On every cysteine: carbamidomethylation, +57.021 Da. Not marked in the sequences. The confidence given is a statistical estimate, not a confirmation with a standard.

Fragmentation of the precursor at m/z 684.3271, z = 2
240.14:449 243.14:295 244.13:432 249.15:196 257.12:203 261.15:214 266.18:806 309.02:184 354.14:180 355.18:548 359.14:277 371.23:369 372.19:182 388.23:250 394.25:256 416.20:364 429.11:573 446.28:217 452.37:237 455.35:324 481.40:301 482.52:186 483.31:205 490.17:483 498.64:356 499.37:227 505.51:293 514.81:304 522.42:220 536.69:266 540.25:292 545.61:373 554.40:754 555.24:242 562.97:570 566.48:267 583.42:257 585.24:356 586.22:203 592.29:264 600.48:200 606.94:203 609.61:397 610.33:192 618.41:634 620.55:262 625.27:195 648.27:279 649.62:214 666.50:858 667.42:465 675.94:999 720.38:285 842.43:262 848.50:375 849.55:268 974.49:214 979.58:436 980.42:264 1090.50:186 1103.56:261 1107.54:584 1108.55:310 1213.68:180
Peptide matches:
1. HQKPTQQMQQGG [almost certain, 99%]
Calculated mass: 1366.6412 Da
Share of listed intensity explained: 32%
Peptide ends: one end was not made by the enzyme
Residues whose order the peaks leave open: H1-Q2, P4-T5
Annotation: y3-H2O+ at 243.14, b2-NH3+ at 249.15, y3+ at 261.15, b2+ at 266.18, y4-H2O+ at 371.23, b3+ at 394.25, b9++ at 554.40, b5+ at 592.29, b10++ at 618.41, y6+ at 648.27, b6+ at 720.38, b7+ at 848.50, y9+ at 974.49, b8+ at 979.58, b8+ isotope at 980.42, b9-NH3+ at 1090.50, b9+ at 1107.54, b9+ isotope at 1108.55, y11-NH3+ at 1213.68

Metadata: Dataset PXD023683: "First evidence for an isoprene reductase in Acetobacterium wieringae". Protease: trypsin. The fragmentation method was HCD, and the measurements were made on Orbitrap Fusion Lumos. Fragment tolerance: 0.5 m/z.